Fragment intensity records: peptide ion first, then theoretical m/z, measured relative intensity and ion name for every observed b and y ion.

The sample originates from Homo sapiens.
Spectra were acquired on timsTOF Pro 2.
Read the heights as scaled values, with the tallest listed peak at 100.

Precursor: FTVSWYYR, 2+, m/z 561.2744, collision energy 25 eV
BEGIN PEAKS
249.123[46%] [b(2)],
338.182[33%] [y(2)],
435.224[53%] [b(4)],
501.246[100%] [y(3)],
687.325[45%] [y(4)],
774.357[52%] [y(5)],
873.425[76%] [y(6)],
974.473[46%] [y(7)]
END PEAKS

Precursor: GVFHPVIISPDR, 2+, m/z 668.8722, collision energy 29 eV
BEGIN PEAKS
304.166[66%] [b(3)],
441.224[27%] [b(4)],
474.231[70%] [y(4)],
538.277[89%] [b(5)],
587.315[76%] [y(5)],
637.346[45%] [b(6)],
700.399[73%] [y(6)],
750.430[65%] [b(7)],
799.467[44%] [y(7)],
896.520[100%] [y(8)],
1033.579[42%] [y(9)],
1162.625[70%] [b(11)]
END PEAKS

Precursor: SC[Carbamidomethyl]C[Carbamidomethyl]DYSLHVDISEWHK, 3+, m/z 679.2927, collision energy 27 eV
BEGIN PEAKS
248.070[69%] [b(2)],
408.101[58%] [b(3)],
512.187[51%] [b(8)^2+],
561.721[96%] [b(9)^2+],
632.328[61%] [y(10)^2+],
757.375[55%] [y(12)^2+],
773.223[100%] [b(6)],
799.410[46%] [y(6)],
814.889[61%] [y(13)^2+],
894.904[75%] [y(14)^2+],
914.437[81%] [y(7)],
945.383[59%] [b(15)^2+],
1013.505[73%] [y(8)]
END PEAKS

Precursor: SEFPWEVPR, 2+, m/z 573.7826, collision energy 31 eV
BEGIN PEAKS
272.172[81%] [y(2)],
364.150[81%] [b(3)],
371.240[47%] [y(3)],
500.283[38%] [y(4)],
686.362[44%] [y(5)],
776.325[55%] [b(6)],
783.415[100%] [y(6)],
875.393[32%] [b(7)],
930.483[41%] [y(7)],
1059.526[36%] [y(8)]
END PEAKS

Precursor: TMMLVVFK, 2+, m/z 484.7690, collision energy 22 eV
BEGIN PEAKS
294.181[58%] [y(2)],
393.250[81%] [y(3)],
492.318[39%] [y(4)],
576.288[21%] [b(5)],
605.402[100%] [y(5)],
736.443[95%] [y(6)],
867.483[58%] [y(7)]
END PEAKS

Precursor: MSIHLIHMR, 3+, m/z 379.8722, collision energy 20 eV
BEGIN PEAKS
306.159[19%] [y(2)],
335.197[38%] [y(5)^2+],
403.726[62%] [y(6)^2+],
443.218[30%] [y(3)],
460.268[26%] [y(7)^2+],
469.223[18%] [b(4)],
503.784[100%] [y(8)^2+],
556.302[34%] [y(4)],
582.307[10%] [b(5)],
669.386[60%] [y(5)],
806.445[18%] [y(6)],
832.450[12%] [b(7)]
END PEAKS

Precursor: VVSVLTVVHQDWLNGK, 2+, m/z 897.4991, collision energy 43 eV
BEGIN PEAKS
204.134[39%] [y(2)],
286.176[24%] [b(3)],
318.177[15%] [y(3)],
385.245[39%] [b(4)],
431.261[50%] [y(4)],
498.329[36%] [b(5)],
599.376[28%] [b(6)],
617.341[44%] [y(5)],
698.445[35%] [b(7)],
732.367[56%] [y(6)],
797.513[34%] [b(8)],
860.426[26%] [y(7)],
934.572[37%] [b(9)],
997.485[100%] [y(8)],
1062.631[10%] [b(10)],
1096.553[33%] [y(9)],
1177.658[18%] [b(11)],
1195.622[18%] [y(10)],
1296.670[16%] [y(11)],
1409.754[31%] [y(12)]
END PEAKS